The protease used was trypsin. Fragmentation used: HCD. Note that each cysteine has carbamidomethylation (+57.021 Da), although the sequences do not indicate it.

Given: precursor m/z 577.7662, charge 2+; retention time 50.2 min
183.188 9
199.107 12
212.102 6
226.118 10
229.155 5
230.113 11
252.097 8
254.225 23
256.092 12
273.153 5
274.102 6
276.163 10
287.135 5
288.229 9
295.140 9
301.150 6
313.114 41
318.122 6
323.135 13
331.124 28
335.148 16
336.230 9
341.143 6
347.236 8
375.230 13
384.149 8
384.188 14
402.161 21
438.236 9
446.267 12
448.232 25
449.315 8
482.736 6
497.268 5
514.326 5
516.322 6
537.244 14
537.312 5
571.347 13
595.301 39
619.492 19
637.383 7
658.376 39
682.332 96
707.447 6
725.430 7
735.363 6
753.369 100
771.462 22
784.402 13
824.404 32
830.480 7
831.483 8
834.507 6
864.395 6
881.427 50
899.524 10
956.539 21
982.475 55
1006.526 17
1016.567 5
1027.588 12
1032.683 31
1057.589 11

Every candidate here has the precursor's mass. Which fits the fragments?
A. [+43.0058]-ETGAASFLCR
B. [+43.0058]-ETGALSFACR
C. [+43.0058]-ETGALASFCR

[+43.0058]-ETGAASFLCR, option A. Count the b and y ions that match: 11 for A, 8 for B and 8 for C.

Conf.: 0.99
Fragment assignments:
753.369 → y6
682.332 → y5
982.475 → y9
881.427 → y8
313.114 → b3-H2O
595.301 → y4
824.404 → y7
331.124 → b3
448.232 → y3
402.161 → b4
335.148 → y2
256.092 → b2-H2O
230.113 → int TGA
384.149 → b4-H2O
274.102 → b2
482.736 → y9-H2O^2
212.102 → int TGA-H2O
864.395 → y8-NH3
318.122 → y2-NH3
301.150 → int TGAA
735.363 → y6-H2O
287.135 → int GAAS